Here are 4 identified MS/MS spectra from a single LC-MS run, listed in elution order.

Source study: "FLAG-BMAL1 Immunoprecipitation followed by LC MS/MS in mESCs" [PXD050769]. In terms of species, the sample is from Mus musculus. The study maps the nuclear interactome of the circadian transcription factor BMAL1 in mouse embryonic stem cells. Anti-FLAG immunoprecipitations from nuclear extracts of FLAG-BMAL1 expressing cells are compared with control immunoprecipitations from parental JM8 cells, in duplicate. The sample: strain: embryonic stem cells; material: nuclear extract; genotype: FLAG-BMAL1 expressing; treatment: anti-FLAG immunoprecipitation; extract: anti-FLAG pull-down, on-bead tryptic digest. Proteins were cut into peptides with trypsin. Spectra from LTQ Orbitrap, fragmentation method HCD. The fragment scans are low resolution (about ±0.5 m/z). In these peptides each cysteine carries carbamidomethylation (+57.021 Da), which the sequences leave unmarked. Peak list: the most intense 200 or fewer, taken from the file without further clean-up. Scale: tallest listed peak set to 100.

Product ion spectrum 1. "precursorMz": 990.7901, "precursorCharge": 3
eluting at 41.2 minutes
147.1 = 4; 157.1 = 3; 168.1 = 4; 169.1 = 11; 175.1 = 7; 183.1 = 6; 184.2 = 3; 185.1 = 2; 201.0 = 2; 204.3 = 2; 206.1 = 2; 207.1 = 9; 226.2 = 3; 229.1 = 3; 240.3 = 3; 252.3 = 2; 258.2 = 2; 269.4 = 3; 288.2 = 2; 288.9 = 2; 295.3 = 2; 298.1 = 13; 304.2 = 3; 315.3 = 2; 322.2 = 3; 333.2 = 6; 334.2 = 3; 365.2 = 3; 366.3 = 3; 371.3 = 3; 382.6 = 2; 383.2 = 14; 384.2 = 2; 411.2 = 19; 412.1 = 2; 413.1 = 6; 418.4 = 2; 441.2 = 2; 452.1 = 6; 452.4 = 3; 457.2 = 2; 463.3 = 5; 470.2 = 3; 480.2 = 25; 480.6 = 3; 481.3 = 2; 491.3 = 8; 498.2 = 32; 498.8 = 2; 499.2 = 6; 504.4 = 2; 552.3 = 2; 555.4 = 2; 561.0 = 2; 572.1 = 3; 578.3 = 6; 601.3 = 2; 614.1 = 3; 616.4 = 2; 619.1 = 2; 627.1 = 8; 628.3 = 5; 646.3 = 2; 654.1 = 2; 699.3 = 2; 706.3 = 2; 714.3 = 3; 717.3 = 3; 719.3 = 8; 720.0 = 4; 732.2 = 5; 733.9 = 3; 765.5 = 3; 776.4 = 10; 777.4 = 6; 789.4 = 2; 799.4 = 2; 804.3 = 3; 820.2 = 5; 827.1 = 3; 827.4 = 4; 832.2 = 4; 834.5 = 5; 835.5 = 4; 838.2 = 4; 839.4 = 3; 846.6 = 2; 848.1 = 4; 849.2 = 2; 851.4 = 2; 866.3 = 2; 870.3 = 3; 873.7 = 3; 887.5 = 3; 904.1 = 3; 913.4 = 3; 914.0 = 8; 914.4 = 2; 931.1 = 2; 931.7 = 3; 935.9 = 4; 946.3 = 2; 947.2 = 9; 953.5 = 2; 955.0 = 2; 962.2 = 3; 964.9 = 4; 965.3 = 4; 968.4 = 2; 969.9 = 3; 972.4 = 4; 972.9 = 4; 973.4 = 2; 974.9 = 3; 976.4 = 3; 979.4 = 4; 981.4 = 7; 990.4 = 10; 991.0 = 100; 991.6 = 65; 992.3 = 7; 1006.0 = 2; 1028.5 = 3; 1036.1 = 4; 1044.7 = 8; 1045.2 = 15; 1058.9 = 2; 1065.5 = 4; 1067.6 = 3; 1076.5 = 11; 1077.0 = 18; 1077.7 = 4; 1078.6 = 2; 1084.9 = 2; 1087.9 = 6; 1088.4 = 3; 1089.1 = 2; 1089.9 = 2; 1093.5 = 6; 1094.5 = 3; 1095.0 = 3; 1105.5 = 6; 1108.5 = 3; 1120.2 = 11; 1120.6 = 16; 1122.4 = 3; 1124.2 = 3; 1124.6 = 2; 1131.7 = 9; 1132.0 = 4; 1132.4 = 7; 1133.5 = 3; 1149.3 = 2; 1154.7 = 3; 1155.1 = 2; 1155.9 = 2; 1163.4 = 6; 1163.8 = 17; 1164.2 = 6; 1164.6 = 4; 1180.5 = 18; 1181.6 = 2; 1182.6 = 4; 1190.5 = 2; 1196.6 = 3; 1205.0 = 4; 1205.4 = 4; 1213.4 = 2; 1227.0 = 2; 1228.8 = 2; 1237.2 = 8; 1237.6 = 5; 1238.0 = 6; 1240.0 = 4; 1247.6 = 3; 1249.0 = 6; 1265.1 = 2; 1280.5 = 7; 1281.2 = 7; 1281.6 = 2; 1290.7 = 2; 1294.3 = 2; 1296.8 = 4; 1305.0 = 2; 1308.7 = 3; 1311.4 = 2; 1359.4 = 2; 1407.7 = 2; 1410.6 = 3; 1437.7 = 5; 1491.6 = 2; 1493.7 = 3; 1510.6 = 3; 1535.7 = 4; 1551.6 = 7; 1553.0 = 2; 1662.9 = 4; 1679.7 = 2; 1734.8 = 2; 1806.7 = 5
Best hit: [-17.0265]-QADLSFSSPVEM[+15.9949]KNEKSEEEQSSASVK (99%)
Molecular formula: C123H196N32O51S; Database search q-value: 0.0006; From protein: Heterogeneous nuclear ribonucleoproteins C1/C2 (Hnrnpc, Q9Z204); Protein's organism: Mus musculus
Ion assignments: y1 = 147.1; y3 = 333.2; y5 = 491.3; y6 = 578.3; y7 = 706.3; y8^2 = 418.4; y10 = 1093.5; y11 = 1180.5; y12 = 1308.7; y13 = 1437.7; y13^2 = 719.3; y14^2 = 776.4; y16^2 = 914.0; y18^2 = 1028.5; y19^2 = 1077.0; y20^2 = 1120.2; y21^2 = 1163.8; y22^2 = 1237.2; y23^2 = 1280.5; b2 = 183.1; b3 = 298.1; b4 = 411.2; b5 = 498.2; y2-NH3 = 229.1; y3-H2O = 315.3; y12-H2O = 1290.7; b7-H2O = 714.3; a4 = 383.2; a5 = 470.2; b5-H2O or y13^3 = 480.2; b4 isotope = 412.1; y10 isotope = 1094.5; y11 isotope = 1181.6

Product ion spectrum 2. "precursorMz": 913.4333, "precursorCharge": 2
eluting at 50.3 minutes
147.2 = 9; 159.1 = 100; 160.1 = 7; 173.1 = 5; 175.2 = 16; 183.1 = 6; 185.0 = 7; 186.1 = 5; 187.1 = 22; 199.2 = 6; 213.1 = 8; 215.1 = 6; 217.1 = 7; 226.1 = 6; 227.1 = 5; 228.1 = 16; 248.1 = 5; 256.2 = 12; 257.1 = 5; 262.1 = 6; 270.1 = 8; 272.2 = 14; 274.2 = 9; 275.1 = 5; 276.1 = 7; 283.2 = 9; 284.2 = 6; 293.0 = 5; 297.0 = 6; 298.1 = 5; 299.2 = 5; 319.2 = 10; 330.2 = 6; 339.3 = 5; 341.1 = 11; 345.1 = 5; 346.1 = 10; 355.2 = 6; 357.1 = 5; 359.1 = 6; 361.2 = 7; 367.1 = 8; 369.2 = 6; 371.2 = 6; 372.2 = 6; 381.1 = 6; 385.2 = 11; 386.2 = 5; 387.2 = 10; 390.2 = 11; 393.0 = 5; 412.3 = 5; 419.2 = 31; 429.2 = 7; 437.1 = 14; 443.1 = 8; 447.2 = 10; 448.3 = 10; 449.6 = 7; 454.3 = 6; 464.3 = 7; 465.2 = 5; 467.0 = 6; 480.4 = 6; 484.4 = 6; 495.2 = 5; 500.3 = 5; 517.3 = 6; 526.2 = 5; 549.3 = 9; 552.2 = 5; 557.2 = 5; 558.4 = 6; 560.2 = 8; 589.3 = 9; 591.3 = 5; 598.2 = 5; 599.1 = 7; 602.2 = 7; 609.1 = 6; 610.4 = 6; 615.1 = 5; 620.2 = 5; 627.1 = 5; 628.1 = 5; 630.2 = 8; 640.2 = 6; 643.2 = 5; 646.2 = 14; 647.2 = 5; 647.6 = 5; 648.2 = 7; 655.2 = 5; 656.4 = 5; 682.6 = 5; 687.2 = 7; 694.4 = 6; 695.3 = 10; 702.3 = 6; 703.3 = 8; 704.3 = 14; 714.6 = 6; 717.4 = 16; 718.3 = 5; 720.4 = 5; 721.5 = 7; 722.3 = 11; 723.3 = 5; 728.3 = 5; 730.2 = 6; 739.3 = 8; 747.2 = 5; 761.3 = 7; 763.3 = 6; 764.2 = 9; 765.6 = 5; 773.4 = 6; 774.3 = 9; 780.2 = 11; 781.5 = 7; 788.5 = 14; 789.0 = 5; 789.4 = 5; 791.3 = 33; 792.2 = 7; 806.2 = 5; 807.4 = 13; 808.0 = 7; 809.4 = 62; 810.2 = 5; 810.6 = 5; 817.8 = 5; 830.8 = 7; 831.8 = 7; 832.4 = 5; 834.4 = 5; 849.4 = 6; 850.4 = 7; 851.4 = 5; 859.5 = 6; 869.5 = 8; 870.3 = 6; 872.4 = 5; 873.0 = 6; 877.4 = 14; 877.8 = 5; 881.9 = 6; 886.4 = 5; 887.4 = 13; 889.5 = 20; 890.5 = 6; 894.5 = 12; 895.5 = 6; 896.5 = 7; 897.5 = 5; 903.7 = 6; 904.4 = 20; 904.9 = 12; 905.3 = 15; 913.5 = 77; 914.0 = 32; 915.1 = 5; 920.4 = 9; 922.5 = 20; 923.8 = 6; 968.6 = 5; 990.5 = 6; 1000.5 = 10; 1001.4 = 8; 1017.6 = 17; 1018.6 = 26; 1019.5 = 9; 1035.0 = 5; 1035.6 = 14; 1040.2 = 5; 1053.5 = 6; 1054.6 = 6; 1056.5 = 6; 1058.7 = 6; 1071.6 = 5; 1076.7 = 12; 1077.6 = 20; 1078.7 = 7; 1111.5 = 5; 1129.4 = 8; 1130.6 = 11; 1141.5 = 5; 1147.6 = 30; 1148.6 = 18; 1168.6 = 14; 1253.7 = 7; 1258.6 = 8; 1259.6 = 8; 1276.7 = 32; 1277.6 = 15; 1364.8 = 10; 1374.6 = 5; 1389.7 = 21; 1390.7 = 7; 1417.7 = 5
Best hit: YSWLEEEGDSIRVDK (99%)
Molecular formula: C80H120N20O29; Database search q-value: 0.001; From protein: A-kinase anchor protein 17B (Akap17b, A2A3V1); Protein's organism: Mus musculus
Ion assignments: y1 = 147.2; y2 = 262.1; y3 = 361.2; y4 = 517.3; y6 = 717.4; y8 = 889.5; y9 = 1018.6; y10 = 1147.6; y11 = 1276.7; y12 = 1389.7; y13^2 = 788.5; b3 = 437.1; y4-NH3 = 500.3; y9-H2O = 1000.5; y10-NH3 = 1130.6; b3-H2O = 419.2; a10 = 1168.6; precursor-H2O^2 = 904.4; immonium W = 159.1; y6 isotope = 718.3; y8 isotope = 890.5; y9 isotope = 1019.5; y10 isotope = 1148.6; y11 isotope = 1277.6; y12 isotope = 1390.7

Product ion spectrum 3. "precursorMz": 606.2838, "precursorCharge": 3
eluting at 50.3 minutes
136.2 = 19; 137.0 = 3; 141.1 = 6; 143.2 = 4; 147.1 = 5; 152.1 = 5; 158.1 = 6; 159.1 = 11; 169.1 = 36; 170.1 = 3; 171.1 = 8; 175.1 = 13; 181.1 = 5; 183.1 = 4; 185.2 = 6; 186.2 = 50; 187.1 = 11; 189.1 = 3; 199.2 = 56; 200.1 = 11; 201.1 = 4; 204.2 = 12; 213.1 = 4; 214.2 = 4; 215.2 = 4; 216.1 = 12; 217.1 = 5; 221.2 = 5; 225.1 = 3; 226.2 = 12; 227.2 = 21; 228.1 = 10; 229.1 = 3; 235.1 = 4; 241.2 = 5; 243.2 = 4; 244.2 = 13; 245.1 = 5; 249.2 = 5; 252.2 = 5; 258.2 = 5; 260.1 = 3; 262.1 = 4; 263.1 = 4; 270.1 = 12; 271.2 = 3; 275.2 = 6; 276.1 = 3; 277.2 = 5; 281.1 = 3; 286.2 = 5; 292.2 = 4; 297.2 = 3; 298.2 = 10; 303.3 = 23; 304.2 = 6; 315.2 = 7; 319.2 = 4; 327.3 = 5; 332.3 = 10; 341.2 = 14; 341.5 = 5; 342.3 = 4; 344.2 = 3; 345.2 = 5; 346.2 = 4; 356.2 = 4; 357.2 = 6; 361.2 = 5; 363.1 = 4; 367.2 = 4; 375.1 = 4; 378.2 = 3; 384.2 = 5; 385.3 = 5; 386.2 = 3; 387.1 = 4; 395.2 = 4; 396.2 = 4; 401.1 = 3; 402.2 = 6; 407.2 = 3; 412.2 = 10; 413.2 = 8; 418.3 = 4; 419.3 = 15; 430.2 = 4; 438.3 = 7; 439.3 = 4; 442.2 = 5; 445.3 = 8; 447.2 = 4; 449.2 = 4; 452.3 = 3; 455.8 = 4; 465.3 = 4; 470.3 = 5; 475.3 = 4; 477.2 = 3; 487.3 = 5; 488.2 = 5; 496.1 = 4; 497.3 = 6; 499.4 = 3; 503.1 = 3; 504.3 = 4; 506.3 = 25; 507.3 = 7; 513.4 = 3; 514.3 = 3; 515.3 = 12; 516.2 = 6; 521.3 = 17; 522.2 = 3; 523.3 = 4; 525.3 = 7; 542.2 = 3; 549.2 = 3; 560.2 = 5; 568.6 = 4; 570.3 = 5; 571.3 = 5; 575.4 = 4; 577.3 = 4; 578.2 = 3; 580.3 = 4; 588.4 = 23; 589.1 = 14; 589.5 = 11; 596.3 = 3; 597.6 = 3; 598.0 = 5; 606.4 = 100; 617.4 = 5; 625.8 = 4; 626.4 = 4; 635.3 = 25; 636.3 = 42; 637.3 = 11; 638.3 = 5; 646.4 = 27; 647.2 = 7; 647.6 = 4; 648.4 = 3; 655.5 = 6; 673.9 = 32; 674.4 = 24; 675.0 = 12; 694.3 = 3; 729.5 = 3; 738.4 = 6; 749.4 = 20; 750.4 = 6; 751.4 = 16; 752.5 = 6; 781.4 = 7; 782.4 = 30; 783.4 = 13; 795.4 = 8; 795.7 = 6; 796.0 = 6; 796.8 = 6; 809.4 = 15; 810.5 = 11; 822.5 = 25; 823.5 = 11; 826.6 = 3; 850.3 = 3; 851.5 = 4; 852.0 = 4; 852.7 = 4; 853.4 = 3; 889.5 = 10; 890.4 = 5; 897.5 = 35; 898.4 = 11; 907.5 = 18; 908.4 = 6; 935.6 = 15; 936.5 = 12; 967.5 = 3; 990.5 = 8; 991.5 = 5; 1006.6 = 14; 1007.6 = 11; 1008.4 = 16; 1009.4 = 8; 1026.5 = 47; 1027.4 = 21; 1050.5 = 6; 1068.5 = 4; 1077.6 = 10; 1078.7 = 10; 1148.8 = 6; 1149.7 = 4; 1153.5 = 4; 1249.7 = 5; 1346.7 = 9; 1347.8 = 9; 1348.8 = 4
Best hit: KGTDIMYTGTLDCWR (99%)
Molecular formula: C78H121N21O25S2; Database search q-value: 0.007; From protein: ADP/ATP translocase 2 (Slc25a5, P51881); Protein's organism: Mus musculus
Ion assignments: y1 = 175.1; y2 = 361.2; y3 = 521.3; y4 = 636.3; y5 = 749.4; y7 = 907.5; y8 = 1008.4; b2 = 186.2; b4 = 402.2; b5 = 515.3; b5^2 = 258.2; b6 = 646.4; b7 = 809.4; b8^2 = 455.8; b9 = 967.5; b10 = 1068.5; y2-NH3 = 344.2; b4-H2O = 384.2; b5-H2O = 497.3; b10-H2O = 1050.5; a5 = 487.3; immonium Y = 136.2; immonium W = 159.1; b5 isotope = 516.2; y3 isotope = 522.2; y4 isotope = 637.3; b6 isotope = 647.2; y5 isotope = 750.4; y7 isotope = 908.4; y8 isotope = 1009.4

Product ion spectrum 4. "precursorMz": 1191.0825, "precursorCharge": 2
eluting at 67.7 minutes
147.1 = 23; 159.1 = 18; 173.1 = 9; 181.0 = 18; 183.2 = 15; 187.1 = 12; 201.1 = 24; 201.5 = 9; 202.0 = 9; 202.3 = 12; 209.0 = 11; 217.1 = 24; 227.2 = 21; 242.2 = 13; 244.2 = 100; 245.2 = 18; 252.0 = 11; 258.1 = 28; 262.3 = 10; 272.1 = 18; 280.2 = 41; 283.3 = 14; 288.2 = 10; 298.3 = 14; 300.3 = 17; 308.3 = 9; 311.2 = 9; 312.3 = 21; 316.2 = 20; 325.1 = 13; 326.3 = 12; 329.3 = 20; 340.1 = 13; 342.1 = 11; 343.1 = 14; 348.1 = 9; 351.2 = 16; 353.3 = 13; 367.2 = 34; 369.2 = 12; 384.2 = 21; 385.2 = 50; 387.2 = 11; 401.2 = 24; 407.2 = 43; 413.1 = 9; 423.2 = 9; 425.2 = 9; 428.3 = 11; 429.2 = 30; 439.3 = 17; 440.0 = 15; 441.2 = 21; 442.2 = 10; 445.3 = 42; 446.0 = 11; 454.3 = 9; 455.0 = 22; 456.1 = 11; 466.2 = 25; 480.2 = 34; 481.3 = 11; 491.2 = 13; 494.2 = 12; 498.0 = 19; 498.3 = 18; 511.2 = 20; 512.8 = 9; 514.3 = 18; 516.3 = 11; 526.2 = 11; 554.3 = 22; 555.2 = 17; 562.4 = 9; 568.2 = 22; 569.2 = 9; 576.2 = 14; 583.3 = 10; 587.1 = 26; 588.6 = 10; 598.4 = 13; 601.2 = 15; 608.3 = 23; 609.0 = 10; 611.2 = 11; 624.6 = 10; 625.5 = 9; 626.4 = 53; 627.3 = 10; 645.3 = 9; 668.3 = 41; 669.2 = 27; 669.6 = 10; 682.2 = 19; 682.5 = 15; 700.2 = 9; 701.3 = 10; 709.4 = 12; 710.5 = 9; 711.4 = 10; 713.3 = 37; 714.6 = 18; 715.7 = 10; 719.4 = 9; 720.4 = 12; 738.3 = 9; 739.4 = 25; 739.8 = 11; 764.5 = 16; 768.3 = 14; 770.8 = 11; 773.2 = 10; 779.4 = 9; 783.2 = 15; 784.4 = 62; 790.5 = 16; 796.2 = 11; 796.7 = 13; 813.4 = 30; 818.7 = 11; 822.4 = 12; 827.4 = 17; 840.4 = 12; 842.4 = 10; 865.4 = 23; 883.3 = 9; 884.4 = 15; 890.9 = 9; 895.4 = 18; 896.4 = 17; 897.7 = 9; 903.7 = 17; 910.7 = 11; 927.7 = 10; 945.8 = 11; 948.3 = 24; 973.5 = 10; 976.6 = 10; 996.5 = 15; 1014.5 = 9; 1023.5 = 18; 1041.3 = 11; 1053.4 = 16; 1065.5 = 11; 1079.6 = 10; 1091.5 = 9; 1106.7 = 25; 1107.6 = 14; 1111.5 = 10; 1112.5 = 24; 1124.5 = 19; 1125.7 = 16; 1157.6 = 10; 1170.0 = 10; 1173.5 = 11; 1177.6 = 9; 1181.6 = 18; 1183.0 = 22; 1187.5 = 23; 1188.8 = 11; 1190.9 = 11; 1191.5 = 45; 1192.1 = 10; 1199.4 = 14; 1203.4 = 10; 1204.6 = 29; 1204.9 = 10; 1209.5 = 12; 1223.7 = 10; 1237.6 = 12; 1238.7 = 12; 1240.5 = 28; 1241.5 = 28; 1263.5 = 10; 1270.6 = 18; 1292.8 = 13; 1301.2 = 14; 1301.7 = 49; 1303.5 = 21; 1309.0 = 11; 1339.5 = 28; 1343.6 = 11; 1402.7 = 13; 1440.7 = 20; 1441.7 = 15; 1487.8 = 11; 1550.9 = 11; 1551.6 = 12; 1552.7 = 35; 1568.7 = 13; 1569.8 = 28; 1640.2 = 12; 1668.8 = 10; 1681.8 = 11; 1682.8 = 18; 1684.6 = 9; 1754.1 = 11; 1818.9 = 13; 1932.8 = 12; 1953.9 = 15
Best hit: LSEVAEAIQTVEVEVAHMPEAE (99%)
Molecular formula: C102H165N25O38S; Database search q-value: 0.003; From protein: Zinc finger and BTB domain-containing protein 11 (Zbtb11, G5E8B9); Protein's organism: Mus musculus
Ion assignments: y3 = 348.1; y4 = 445.3; y5 = 576.2; y6 = 713.3; y7 = 784.4; y10 = 1111.5; y11 = 1240.5; y12 = 1339.5; y14 = 1568.7; y15 = 1681.8; b2 = 201.1; b4 = 429.2; b7 = 700.2; b8 = 813.4; b12 = 1270.6; b16 = 1668.8; y8-H2O = 865.4; y14-NH3 = 1551.6; b2-H2O = 183.2; b11-NH3 = 1124.5; a2 = 173.1; a4 = 401.2; a10 = 1014.5; b11-NH3 isotope = 1125.7